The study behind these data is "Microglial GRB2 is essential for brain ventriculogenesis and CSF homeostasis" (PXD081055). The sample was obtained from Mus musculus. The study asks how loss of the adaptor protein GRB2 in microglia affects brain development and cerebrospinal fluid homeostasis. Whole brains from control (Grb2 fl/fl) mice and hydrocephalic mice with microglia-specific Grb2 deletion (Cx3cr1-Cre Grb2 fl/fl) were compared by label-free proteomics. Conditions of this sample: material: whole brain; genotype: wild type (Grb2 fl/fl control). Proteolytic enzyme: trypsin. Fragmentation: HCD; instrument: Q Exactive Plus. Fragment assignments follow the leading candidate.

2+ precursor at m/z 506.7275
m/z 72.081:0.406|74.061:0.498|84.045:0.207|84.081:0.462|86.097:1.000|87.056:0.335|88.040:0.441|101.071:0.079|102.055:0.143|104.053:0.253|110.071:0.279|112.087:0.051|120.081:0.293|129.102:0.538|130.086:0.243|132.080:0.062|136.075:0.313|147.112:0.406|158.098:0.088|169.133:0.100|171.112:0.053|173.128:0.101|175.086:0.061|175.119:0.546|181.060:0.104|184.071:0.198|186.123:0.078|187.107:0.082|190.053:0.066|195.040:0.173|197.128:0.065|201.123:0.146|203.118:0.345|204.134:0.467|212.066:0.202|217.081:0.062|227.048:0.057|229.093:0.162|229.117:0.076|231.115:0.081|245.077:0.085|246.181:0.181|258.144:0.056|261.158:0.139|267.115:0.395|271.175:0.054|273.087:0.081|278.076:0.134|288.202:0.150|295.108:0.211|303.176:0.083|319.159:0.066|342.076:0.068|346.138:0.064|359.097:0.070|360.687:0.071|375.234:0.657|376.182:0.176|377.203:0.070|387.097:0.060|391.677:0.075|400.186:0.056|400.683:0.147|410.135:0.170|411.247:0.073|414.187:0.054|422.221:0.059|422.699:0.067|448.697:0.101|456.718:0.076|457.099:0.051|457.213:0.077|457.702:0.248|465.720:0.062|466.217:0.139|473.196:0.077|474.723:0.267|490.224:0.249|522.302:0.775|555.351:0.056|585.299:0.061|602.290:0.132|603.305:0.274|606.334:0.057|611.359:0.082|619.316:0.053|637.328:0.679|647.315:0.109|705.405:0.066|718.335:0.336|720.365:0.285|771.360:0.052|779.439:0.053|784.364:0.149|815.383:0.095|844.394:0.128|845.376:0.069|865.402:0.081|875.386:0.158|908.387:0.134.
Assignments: 147.112 y1 +K | 204.134 y2 +G | 319.159 y3 +D | 376.182 y4 +G | 490.224 y5 +N | 603.305 y6 +L | 718.335 y7 +D | 865.402 y8 +F | 295.108 b2 +M(+15.99)F | 410.135 b3 +D | 129.102 y1-H2O | 130.086 y1-NH3 | 186.123 y2-H2O | 187.107 y2-NH3 | 473.196 y5-NH3 | 585.299 y6-H2O | 346.138 b3-CH4SO | 267.115 a2 | 474.723 prec-CH4SO++ | 84.081 imm. K-NH3 | 86.097 imm. L/I | 87.056 imm. N | 88.040 imm. D | 104.053 imm. M | 120.081 imm. F
Peptide: M(+15.99)FDLNGDGK, strong, 90%
Modified residues: oxidation on M1 | Calculated monoisotopic mass: 1011.4331 Da | Precursor mass error: +7.2 ppm | Backbone bonds with an ion: 8 of 8 | Source protein: Calretinin (Calb2, Q08331) | Residues: 162-170 | Species: Mus musculus | Stretches of unproven order: none